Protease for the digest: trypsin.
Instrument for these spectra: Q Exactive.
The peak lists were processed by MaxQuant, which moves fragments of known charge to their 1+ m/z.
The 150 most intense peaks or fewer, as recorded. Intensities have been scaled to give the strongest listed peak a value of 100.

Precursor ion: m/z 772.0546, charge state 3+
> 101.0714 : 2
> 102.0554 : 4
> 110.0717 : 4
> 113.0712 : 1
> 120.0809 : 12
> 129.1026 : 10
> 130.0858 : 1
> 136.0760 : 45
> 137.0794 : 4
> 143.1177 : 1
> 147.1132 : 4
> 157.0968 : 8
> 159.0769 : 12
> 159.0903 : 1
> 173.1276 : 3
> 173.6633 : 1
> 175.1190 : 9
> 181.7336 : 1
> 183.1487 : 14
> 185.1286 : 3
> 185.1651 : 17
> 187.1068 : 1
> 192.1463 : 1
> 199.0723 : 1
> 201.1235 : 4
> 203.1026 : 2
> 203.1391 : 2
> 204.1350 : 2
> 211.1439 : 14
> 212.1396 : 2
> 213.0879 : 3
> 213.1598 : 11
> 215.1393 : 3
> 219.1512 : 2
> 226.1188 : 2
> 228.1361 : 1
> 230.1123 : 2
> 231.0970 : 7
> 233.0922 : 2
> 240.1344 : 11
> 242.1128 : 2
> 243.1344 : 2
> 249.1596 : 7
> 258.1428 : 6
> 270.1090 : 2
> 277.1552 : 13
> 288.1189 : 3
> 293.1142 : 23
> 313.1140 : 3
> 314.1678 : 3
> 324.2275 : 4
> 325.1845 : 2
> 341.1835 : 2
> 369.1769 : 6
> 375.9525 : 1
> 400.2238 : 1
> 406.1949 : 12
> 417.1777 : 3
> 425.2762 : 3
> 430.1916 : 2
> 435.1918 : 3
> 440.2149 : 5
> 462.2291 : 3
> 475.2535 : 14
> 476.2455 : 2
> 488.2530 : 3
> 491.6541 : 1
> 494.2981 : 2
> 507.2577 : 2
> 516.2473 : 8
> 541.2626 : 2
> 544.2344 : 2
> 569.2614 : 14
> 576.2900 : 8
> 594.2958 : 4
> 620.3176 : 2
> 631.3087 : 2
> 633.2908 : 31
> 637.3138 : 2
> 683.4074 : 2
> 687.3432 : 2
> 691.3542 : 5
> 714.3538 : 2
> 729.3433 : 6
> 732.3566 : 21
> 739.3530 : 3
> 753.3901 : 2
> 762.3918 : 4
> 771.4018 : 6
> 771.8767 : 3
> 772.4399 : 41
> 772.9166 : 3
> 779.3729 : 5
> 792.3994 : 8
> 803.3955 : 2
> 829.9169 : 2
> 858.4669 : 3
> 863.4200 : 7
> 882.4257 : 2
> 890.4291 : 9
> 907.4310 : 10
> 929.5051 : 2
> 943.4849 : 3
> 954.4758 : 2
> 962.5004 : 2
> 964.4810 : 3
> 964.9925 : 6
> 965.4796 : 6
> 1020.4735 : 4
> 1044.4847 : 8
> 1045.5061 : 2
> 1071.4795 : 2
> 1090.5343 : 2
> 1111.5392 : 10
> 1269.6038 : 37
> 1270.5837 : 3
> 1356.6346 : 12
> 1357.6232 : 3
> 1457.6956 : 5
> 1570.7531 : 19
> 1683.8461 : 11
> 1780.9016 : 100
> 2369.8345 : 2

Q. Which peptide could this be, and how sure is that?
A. VGTEFPILTSPQHDTAITC[Carbamidomethyl]AR
Confidence in the match: high, 99%
Could also be: none in contention

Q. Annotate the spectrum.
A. 175.1190 y1, 620.3176 y5, 691.3542 y6, 792.3994 y7, 907.4310 y8, 1044.4847 y9, 1269.6038 y11, 1356.6346 y12, 1457.6956 y13, 729.3433 y13 2+, 1570.7531 y14, 1683.8461 y15, 1780.9016 y16, 964.4810 y17 2+, 157.0968 b2, 258.1428 b3, 631.3087 b6, 882.4257 y16-NH3 2+, 240.1344 b3-H2O, 369.1769 b4-H2O, 516.2473 b5-H2O, 803.3955 b15-H2O 2+, 129.1026 a2, 159.0769 int. GT, 183.1487 int. PI-CO, 185.1286 int. AI, 203.1026 int. TE-CO, 211.1439 int. PI, 213.0879 int. TE-H2O, 215.1393 int. LT, 226.1188 int. PQ, 231.0970 int. TE, 270.1090 int. GTE-H2O, 288.1189 int. GTE, 324.2275 int. PIL, 425.2762 int. PILT, 101.0714 immonium Q, 102.0554 immonium E, 110.0717 immonium H, 120.0809 immonium F

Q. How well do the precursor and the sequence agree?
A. The deviation from the calculated m/z of 772.0547 is -0.2 ppm.

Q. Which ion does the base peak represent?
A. That's y16 at m/z 1780.9016, in other words the last 16 residues (PILTSPQHDTAITCAR), charge 1+.